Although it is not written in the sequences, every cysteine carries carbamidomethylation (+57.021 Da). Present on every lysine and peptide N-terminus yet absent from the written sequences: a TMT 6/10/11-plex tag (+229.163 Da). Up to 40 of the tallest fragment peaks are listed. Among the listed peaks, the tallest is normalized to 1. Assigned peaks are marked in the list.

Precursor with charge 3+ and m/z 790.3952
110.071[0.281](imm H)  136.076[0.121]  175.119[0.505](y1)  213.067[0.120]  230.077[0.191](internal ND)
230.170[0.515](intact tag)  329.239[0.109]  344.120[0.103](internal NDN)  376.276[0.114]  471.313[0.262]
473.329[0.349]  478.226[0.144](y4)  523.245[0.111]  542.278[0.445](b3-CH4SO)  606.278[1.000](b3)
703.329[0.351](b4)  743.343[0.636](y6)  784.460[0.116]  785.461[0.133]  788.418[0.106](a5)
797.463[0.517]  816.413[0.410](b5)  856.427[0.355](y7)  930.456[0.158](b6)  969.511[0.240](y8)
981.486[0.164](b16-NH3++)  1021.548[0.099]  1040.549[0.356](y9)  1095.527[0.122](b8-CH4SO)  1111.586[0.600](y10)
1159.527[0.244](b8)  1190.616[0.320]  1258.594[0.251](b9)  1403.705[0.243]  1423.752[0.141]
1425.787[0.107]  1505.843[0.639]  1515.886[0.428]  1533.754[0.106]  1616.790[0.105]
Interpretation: NM(ox)DPLNDNVAALLHQSTDR
Confidence: 0.99
Mass error: -0.3 ppm | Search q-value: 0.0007 | From protein: Myosin-14 (MYH14, Q7Z406) | Protein's organism: Homo sapiens | Order not fixed by the main ion series: N1-D3, D7-N8, H14-Q15, S16-D18

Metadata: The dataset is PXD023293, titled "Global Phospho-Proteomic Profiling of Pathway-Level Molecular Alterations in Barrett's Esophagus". The material is from Homo sapiens. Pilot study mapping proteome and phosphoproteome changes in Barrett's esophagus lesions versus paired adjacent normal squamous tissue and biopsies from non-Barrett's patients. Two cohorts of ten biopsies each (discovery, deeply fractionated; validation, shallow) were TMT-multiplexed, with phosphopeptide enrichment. Sample details: material: esophageal biopsy; multiplexed: Barrett's esophagus, paired adjacent normal and non-Barrett's control biopsies. Peptides were generated by digestion with trypsin. The mass spectrometer was Q Exactive HF-X. Fragment peaks have been charge-reduced to 1+ wherever their charge could be determined.